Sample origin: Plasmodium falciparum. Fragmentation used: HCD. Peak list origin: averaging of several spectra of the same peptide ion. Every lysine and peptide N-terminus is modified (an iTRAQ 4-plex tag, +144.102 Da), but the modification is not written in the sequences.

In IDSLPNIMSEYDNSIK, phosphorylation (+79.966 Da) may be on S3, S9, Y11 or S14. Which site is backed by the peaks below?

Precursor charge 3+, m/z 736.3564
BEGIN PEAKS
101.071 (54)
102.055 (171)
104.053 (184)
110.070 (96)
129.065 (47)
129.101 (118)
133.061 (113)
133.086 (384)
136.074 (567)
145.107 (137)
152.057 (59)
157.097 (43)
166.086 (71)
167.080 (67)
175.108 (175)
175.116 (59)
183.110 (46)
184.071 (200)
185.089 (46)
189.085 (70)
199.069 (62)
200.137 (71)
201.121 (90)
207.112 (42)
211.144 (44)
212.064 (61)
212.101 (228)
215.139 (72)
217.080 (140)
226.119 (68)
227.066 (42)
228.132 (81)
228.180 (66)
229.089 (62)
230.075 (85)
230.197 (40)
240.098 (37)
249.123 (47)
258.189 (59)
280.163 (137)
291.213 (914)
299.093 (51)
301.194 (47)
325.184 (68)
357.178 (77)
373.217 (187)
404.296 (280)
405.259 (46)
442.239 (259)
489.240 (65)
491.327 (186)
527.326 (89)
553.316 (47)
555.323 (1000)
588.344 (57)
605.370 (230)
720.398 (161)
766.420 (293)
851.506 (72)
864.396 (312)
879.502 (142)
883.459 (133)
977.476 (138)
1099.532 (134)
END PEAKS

Modified at S3: IDS(+79.97)LPNIMSEYDNSIK. Take b6 at 864.396, b7 at 977.476 and y8 at 1099.532: this evidence fits S3 and not S9. Placement on S3 fits b6 at 864.396, b7 at 977.476 and y8 at 1099.532; placement on Y11 does not. Modification at S3 explains y3 at 491.327, y4 at 605.370 and b6 at 864.396; modification at S14 does not.

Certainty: 0.99
What each peak is: imm(E) = 102.055, imm(M) = 104.053, imm(Y) = 136.074, tag ion = 145.107, int(SI-H2O) = 183.110, int(SE-CO) = 189.085, int(SE-H2O) = 199.069, int(NI-CO) = 200.137, int(SI) = 201.121, int(LP) = 211.144, int(PN) = 212.101, int(SE) = 217.080, int(NI) = 228.132, int(DN) = 230.075, a1 = 230.197, b1 = 258.189, y1 = 291.213, int(LPN) = 325.184, b2 = 373.217, y2 = 404.296, y3 = 491.327, b4-H3PO4 = 555.323, y4-NH3 = 588.344, y4 = 605.370, y5 = 720.398, b6-H3PO4 = 766.420, b6 = 864.396, b7-H3PO4 = 879.502, y6 = 883.459, b7 = 977.476, y8 = 1099.532